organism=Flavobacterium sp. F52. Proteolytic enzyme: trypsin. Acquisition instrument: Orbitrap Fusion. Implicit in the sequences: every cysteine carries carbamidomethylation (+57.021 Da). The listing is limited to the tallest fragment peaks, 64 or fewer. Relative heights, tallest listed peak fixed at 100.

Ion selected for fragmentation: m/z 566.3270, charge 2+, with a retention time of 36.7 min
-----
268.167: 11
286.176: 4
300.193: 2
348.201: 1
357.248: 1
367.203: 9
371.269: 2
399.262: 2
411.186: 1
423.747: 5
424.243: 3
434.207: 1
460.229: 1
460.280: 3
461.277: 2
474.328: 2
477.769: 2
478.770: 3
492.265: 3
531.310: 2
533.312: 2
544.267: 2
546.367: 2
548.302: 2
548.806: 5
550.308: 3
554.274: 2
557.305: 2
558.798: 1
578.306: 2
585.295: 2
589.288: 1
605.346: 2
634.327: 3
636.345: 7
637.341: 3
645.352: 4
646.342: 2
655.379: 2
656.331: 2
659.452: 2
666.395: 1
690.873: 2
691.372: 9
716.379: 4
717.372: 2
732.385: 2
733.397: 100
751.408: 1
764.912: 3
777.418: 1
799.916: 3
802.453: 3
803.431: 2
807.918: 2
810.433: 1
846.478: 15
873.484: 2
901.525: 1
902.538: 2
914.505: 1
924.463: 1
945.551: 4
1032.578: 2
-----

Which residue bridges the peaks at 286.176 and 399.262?
Observed difference: 113.086. Matching residue: leucine or isoleucine (L/I). Residue mass: 113.084.

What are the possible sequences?
  VSVLPSGGFLR 99%

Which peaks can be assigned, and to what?
y6 at 636.345; y7 at 733.397; y7++ at 367.203; y8 at 846.478; y8++ at 423.747; y9 at 945.551; y10 at 1032.578; b3 at 286.176; b4 at 399.262; y7-NH3 at 716.379; b3-H2O at 268.167; int SVL at 300.193
Probable co-eluting peptide: LVNNHPGLHLIGDFSNAIEAK [z=4] - y5 at 531.310; b5 at 578.306; y6 at 645.352; y7 at 732.385